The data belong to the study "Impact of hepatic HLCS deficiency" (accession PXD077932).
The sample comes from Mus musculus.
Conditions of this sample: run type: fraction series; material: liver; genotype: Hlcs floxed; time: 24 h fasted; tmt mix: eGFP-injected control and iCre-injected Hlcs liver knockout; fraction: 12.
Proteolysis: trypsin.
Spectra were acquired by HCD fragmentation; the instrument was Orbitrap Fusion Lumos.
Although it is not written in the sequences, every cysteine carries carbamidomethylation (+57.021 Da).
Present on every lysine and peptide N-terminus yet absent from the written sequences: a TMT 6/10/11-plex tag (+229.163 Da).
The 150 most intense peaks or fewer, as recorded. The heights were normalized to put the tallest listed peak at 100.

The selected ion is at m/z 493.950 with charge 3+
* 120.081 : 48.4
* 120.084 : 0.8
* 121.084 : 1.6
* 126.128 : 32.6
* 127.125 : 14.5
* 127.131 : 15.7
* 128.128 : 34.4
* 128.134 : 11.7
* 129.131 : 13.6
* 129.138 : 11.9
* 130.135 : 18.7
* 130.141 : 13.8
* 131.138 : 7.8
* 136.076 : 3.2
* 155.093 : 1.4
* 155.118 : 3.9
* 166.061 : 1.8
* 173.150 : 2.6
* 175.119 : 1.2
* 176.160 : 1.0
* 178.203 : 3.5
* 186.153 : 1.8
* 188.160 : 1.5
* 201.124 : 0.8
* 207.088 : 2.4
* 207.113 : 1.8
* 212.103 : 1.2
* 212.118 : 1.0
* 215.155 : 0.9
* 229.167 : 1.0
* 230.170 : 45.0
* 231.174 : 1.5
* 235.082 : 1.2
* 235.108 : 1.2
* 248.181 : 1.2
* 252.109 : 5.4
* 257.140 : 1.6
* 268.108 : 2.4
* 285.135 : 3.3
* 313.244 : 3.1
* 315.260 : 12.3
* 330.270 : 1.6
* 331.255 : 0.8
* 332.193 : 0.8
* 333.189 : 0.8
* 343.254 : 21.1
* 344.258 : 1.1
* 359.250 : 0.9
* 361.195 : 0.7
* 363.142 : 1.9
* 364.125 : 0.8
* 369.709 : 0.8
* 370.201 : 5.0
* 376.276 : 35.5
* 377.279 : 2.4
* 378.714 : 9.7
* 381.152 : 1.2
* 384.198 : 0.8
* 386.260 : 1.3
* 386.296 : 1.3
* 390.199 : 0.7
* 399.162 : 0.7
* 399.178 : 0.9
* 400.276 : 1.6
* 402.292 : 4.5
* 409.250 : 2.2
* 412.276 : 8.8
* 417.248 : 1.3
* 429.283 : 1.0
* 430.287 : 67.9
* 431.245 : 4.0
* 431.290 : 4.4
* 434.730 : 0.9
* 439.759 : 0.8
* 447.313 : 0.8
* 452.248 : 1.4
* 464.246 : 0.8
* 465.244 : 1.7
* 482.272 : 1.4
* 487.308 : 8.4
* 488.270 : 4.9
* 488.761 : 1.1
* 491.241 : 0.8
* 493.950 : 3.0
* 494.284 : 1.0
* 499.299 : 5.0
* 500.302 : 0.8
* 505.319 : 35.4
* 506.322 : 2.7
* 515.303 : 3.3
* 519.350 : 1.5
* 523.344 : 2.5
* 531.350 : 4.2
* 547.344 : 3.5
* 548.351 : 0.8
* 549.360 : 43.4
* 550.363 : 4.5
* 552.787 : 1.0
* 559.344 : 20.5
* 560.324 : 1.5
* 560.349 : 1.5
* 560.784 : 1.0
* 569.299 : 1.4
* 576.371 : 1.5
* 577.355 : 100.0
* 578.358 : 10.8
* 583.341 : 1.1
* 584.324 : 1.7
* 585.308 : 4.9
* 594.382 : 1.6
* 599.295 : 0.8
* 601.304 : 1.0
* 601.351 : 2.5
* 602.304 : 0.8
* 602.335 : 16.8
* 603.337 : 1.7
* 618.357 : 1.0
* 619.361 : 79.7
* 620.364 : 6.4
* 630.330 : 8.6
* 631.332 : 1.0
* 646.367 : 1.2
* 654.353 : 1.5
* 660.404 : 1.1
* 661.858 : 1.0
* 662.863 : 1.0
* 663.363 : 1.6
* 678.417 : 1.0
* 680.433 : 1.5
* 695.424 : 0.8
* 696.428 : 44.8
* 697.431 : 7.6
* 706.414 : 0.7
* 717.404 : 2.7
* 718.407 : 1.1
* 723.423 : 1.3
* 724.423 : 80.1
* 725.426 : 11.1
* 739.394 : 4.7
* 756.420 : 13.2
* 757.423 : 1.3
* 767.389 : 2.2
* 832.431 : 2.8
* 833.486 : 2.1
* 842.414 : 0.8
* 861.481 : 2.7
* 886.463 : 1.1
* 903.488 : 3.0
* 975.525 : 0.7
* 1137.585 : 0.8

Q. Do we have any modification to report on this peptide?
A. No.

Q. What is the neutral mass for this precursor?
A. 1478.828 Da = 3 × (m/z − 1.00728).

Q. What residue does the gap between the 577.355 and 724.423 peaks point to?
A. The interval measures 147.068 and matches phenylalanine (F), residue mass 147.068.

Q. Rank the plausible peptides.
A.
  ISFFHNEK (confident)

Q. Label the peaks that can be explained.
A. [(120.08, "Imm-F"), (121.08, "Imm-F 13C"), (126.13, "reporter"), (127.13, "reporter"), (127.13, "reporter"), (128.13, "reporter"), (128.13, "reporter"), (129.13, "reporter"), (129.14, "reporter"), (130.14, "reporter"), (130.14, "reporter"), (131.14, "reporter"), (207.11, "int(SF-CO)"), (230.17, "intact tag"), (231.17, "intact tag 13C"), (235.11, "int(SF)"), (252.11, "int(HN)"), (257.14, "int(FH-CO)"), (285.14, "int(FH)"), (315.26, "a1"), (343.25, "b1"), (344.26, "b1 13C"), (359.25, "y1-NH3"), (363.14, "int(HNE-H2O)"), (369.71, "y4-H2O++"), (370.20, "y4-NH3++"), (376.28, "y1"), (377.28, "y1 13C"), (378.71, "y4++"), (381.15, "int(HNE)"), (399.18, "int(FHN)"), (402.29, "a2"), (412.28, "b2-H2O"), (430.29, "b2"), (431.25, "b5++"), (431.29, "b2 13C"), (452.25, "y5++"), (487.31, "y2-H2O"), (488.27, "b6++"), (493.95, "precursor+++"), (494.28, "precursor+++ 13C"), (505.32, "y2"), (506.32, "y2 13C"), (549.36, "a3"), (550.36, "a3 13C"), (552.79, "b7++"), (559.34, "b3-H2O"), (560.35, "b3-H2O 13C"), (560.78, "y7-NH3++"), (569.30, "y7++"), (577.36, "b3"), (578.36, "b3 13C"), (601.35, "y3-H2O"), (602.34, "y3-NH3"), (603.34, "y3-NH3 13C"), (619.36, "y3"), (620.36, "y3 13C"), (696.43, "a4"), (697.43, "a4 13C"), (706.41, "b4-H2O"), (724.42, "b4"), (725.43, "b4 13C"), (739.39, "y4-NH3"), (756.42, "y4"), (757.42, "y4 13C"), (833.49, "a5"), (861.48, "b5"), (886.46, "y5-NH3"), (903.49, "y5"), (975.53, "b6"), (1137.59, "y7")]

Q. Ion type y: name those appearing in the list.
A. y1, y2, y3, y4, y5 and y7.